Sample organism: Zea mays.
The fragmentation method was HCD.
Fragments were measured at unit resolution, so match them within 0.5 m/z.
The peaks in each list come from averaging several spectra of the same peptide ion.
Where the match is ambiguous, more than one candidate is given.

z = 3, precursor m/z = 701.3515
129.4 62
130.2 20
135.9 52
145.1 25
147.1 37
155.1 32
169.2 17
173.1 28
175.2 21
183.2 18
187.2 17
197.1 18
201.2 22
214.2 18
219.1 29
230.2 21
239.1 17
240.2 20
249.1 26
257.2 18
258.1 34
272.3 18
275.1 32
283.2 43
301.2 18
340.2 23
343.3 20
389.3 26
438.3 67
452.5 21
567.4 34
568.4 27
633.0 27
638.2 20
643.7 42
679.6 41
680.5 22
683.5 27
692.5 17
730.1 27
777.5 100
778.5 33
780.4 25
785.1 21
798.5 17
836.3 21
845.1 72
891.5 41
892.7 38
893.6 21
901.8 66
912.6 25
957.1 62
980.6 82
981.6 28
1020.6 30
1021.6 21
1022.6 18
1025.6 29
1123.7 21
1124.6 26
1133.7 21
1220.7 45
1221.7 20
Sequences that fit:
1) ATQLTETHSLENPLEYQK - 98%
Fragment matches:
129.4 62 unassigned
130.2 20 unassigned
135.9 52 Y immonium
145.1 25 a2+
147.1 37 y1+
155.1 32 b2-H2O+
169.2 17 unassigned
173.1 28 b2+
175.2 21 unassigned
183.2 18 unassigned
187.2 17 unassigned
197.1 18 unassigned
201.2 22 unassigned
214.2 18 unassigned
219.1 29 unassigned
230.2 21 unassigned
239.1 17 unassigned
240.2 20 unassigned
249.1 26 unassigned
257.2 18 y2-H2O+
258.1 34 unassigned
272.3 18 unassigned
275.1 32 y2+
283.2 43 b3-H2O+
301.2 18 b3+
340.2 23 unassigned
343.3 20 unassigned
389.3 26 y6++
438.3 67 y3+
452.5 21 unassigned
567.4 34 y4+
568.4 27 unassigned
633.0 27 unassigned
638.2 20 unassigned
643.7 42 unassigned
679.6 41 y11++
680.5 22 unassigned
683.5 27 unassigned
692.5 17 unassigned
730.1 27 y12++
777.5 100 y6+
778.5 33 y6+ M+1
780.4 25 unassigned
785.1 21 unassigned
798.5 17 unassigned
836.3 21 unassigned
845.1 72 y14++
891.5 41 y7+
892.7 38 unassigned
893.6 21 unassigned
901.8 66 y15++
912.6 25 unassigned
957.1 62 unassigned
980.6 82 unassigned
981.6 28 unassigned
1020.6 30 y8+
1021.6 21 y8+ M+1
1022.6 18 unassigned
1025.6 29 unassigned
1123.7 21 unassigned
1124.6 26 unassigned
1133.7 21 y9+
1220.7 45 y10+
1221.7 20 y10+ M+1